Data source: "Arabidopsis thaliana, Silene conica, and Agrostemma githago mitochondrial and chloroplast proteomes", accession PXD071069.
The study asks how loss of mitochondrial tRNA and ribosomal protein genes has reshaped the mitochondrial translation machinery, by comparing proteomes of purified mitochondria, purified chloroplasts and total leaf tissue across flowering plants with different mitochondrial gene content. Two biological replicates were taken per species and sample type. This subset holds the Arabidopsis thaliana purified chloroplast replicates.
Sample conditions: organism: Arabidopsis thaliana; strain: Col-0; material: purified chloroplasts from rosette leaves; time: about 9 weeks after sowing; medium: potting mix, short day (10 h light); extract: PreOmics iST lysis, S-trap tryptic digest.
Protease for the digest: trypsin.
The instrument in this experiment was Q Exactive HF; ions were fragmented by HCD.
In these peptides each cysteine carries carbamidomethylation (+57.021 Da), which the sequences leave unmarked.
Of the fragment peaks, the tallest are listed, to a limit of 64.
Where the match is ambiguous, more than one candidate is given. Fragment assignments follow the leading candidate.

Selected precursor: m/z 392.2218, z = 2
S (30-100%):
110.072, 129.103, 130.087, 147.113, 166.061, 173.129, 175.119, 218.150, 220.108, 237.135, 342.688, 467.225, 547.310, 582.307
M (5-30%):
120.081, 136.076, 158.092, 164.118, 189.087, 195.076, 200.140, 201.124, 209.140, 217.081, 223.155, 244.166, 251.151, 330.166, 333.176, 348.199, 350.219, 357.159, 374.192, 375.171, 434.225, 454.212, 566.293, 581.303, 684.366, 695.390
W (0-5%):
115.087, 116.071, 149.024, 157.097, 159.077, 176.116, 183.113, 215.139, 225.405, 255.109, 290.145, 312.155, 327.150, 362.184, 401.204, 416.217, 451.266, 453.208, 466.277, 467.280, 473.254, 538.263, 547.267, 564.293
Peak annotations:
m/z 147.11: y1
m/z 218.15: y2
m/z 333.18: y3
m/z 434.23: y4
m/z 547.31: y5
m/z 684.37: y6
m/z 342.69: y6^2+
m/z 237.14: b2
m/z 350.22: b3
m/z 451.27: b4
m/z 566.29: b5
m/z 129.10: y1-H2O
m/z 130.09: y1-NH3
m/z 200.14: y2-H2O
m/z 201.12: y2-NH3
m/z 416.22: y4-H2O
m/z 209.14: a2
m/z 189.09: int. TD-CO
m/z 215.14: int. IT
m/z 217.08: int. TD
m/z 223.16: int. HI-CO
m/z 251.15: int. HI
m/z 312.16: int. ITD-H2O
m/z 330.17: int. ITD
m/z 401.20: int. ITDA
m/z 467.23: int. HITD
m/z 110.07: imm. H
Top candidate: VHITDAK 0.99
Mods: none; Elemental formula: C34H58N10O11; Monoisotopic mass: 782.4287 Da; Precursor mass error: +0.5 ppm; Intensity explained: 61%; Backbone bonds with an ion: 6 of 6; Precursor neutral mass: 782.429 Da